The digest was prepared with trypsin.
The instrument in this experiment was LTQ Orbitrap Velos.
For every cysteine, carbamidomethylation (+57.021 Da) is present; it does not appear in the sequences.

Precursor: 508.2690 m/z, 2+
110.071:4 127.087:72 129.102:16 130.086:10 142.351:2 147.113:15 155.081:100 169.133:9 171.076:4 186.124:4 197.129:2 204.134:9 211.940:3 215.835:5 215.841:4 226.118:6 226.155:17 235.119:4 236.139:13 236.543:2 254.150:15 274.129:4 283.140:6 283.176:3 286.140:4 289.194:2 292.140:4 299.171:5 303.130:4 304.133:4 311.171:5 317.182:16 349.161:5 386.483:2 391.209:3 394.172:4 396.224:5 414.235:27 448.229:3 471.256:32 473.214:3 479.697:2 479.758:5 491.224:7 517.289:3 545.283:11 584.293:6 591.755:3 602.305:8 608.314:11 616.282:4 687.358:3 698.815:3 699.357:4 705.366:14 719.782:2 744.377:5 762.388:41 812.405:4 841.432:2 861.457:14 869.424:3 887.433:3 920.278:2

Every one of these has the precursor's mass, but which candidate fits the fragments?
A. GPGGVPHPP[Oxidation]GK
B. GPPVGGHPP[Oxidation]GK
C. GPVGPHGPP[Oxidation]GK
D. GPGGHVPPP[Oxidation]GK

Choice C, GPVGPHGPP[Oxidation]GK. Series b and y, matched ions: 11 for A, 12 for B, 18 for C and 11 for D.

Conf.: highly likely
Annotation: 155.081: b2, 127.087: a2, 762.388: y8, 471.256: y5, 414.235: y4, 226.155: a3, 129.102: y1-H2O, 317.182: y3, 147.113: y1, 254.150: b3, 861.457: y9, 705.366: y7, 236.139: b3-H2O, 545.283: b6, 608.314: y6, 130.086: y1-NH3, 204.134: y2, 169.133: internal PV-CO, 602.305: b7, 584.293: b7-H2O, 311.171: b4, 396.224: y4-H2O, 349.161: internal GPHG, 299.171: y3-H2O, 479.758: y10++, 235.119: internal PH, 699.357: b8, 110.071: H immonium, 186.124: y2-H2O, 171.076: internal P[Oxidation]G, 292.140: internal GPH, 812.405: b9, 283.176: a4, 869.424: b10, 391.209: internal VGPH, 517.289: a6, 841.432: a10, 197.129: internal PV